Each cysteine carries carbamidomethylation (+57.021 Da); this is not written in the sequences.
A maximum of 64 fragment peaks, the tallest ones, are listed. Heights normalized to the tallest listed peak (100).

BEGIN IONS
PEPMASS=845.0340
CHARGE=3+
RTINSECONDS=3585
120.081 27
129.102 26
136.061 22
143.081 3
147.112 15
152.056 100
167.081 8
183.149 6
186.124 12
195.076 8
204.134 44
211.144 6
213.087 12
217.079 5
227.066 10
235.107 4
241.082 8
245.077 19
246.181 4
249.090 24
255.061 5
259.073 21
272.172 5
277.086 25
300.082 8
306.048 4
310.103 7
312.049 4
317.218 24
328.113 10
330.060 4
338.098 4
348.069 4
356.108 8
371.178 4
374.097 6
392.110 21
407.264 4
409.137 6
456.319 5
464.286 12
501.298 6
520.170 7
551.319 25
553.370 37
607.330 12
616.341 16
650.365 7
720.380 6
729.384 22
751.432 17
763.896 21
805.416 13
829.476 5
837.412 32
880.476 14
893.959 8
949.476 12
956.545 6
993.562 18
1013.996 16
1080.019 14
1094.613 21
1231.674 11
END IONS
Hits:
  M[Oxidation]EDQELM[Oxidation]S[Phospho]PEHTLETVSFLGK | almost certain, 99%
Intensity explained: 62%
Backbone bonds with an ion: 14 of 20
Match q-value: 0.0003
From protein: Nestin (Nes, Q6P5H2)
Location: 616-636
Precursor neutral mass: 2532.080 Da
Matched peaks:
120.081,imm F
129.102,y1-18
147.112,y1
186.124,y2-18
204.134,y2
213.087,b2-64
217.079,internal ED-28
227.066,internal ED-18
235.107,internal SF
245.077,internal ED
249.090,a2
259.073,b2-18
277.086,b2
317.218,y3
328.113,b3-64
374.097,b3-18
392.110,b3
464.286,y4
520.170,b4
551.319,y5
607.330,y11-18^2
616.341,y11^2
720.380,y13-18^2
729.384,y13^2
751.432,y7
763.896,y14-98^2
837.412,y15-98^2
880.476,y8
893.959,y16-98^2
993.562,y9
1080.019,y19-98^2
1094.613,y10
1231.674,y11

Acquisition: Derived from Mus musculus. The digesting enzyme was trypsin. The instrument in this experiment was Q Exactive.